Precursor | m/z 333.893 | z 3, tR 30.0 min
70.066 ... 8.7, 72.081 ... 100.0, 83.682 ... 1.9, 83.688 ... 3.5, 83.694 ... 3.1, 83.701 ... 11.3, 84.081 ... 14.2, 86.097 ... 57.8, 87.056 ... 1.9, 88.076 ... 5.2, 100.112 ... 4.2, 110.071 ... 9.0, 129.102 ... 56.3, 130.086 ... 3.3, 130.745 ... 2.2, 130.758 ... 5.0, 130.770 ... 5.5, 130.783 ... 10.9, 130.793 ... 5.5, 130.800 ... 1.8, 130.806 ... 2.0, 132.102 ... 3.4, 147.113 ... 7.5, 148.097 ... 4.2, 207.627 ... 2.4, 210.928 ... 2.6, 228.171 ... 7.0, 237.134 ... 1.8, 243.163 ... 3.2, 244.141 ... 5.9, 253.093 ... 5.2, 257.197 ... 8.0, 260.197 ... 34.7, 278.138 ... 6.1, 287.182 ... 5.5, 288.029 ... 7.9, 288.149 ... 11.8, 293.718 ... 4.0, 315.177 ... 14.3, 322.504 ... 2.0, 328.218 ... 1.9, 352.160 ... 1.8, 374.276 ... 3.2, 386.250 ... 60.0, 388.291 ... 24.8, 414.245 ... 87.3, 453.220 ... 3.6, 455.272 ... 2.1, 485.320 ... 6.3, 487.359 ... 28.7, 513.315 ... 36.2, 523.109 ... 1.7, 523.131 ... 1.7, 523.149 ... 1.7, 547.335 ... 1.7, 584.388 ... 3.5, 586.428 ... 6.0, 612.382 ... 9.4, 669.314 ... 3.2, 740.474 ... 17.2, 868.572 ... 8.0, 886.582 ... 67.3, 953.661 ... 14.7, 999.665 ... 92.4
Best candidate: SRAVVVKKI (99%)
Modifications: none | Elemental formula: C45H86N14O11 | Calculated monoisotopic mass: 998.6600 Da | Protein match: Keratin, type II cytoskeletal 8 (KRT8, P05787) | Residues: 458-466 | Taxon: Homo sapiens
Annotation:
72.081,imm(V)
84.081,imm(K-17)
86.097,imm(L/I)
132.102,y1
207.627,b4^2
228.171,internal VK
244.141,b2
257.197,internal KK
260.197,y2
287.182,a3
293.718,y5^2
315.177,b3
328.218,p-17^3
386.250,a4
388.291,y3
414.245,b4
485.320,a5
487.359,y4
513.315,b5
584.388,a6
586.428,y5
612.382,b6
740.474,b7
868.572,b8
999.665,p

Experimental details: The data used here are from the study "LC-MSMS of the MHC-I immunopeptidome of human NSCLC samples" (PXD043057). Sample: Homo sapiens. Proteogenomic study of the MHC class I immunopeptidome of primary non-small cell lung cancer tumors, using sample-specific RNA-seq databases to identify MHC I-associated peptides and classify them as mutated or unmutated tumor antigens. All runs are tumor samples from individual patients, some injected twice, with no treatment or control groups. The sample: material: lung tumor tissue; clinical group: non-small cell lung carcinoma; extract: MHC class I immunoprecipitation (W6/32), eluted peptides. No enzymatic digestion preceded the measurement of these peptides. The experiment used orbitrap as its mass spectrometer.